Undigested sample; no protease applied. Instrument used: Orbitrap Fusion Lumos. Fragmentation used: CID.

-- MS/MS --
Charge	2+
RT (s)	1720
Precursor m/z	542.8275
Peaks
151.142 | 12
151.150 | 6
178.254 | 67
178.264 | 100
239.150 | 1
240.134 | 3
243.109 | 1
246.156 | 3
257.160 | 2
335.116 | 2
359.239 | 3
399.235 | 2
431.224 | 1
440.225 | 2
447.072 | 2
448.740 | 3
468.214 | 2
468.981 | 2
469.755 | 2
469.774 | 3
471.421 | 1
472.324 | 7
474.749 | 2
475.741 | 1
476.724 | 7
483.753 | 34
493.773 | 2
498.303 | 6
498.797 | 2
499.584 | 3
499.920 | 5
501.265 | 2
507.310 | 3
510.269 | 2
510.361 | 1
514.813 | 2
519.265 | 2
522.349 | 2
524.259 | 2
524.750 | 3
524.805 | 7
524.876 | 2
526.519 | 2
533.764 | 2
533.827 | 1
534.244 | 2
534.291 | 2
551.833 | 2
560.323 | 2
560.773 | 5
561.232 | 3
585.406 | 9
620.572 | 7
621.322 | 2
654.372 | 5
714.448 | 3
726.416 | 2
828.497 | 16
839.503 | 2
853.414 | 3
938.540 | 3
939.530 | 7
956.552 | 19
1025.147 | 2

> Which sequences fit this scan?
KQNEIILRA
Est. probability: 0.99

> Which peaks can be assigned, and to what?
y2: 246.16
y3: 359.24
y4: 472.32
y5: 585.41
y6: 714.45
y7: 828.50
y8: 956.55
b2: 257.16
b6: 726.42
b7: 839.50
b8++: 498.30
y8-H2O: 938.54
y8-NH3: 939.53
y8-H2O++: 469.77
b2-H2O: 239.15
b2-NH3: 240.13
precursor-H2O++: 533.83

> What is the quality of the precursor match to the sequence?
A theoretical m/z of 542.8273 puts the error at +0.4 ppm.

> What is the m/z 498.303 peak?
m/z 498.303 is b8++: the first 8 residues (KQNEIILR), charge 2+.